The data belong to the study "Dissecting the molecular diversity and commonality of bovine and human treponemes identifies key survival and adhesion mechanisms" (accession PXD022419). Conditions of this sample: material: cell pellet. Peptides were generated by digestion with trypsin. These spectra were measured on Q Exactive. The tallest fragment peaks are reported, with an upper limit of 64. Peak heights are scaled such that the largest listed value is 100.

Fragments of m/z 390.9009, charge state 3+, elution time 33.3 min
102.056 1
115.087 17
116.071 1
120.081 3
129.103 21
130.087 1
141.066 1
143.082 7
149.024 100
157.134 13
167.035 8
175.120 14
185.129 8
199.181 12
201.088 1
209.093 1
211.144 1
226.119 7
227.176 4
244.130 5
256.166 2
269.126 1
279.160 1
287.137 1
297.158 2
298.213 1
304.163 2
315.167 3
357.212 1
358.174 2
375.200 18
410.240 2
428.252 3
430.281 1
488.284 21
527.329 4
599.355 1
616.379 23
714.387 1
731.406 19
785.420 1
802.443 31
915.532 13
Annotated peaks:
mz,ion
175.120,y1 +R
304.163,y2 +E
375.200,y3 +A
488.284,y4 +I
616.379,y5 +K
731.406,y6 +D
802.443,y7 +A
915.532,y8 +L
143.082,b2 +AA
256.166,b3 +L
287.137,y2-NH3
358.174,y3-NH3
599.355,y5-NH3
714.387,y6-NH3
785.420,y7-NH3
115.087,a2
157.134,internal AL-CO
185.129,internal AL
199.181,internal LL-CO
201.088,internal AE
227.176,internal LL
244.130,internal DK
298.213,internal ALL
315.167,internal ADK
357.212,internal DKI
428.252,internal LADK
102.056,immonium E
Putative peptide: AALLADKIAER
Certainty: high, 99%
Mods: none
Chemical formula: C51H91N15O16
Monoisotopic mass: 1169.6768 Da
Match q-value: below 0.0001
Precursor neutral mass: 1169.681 Da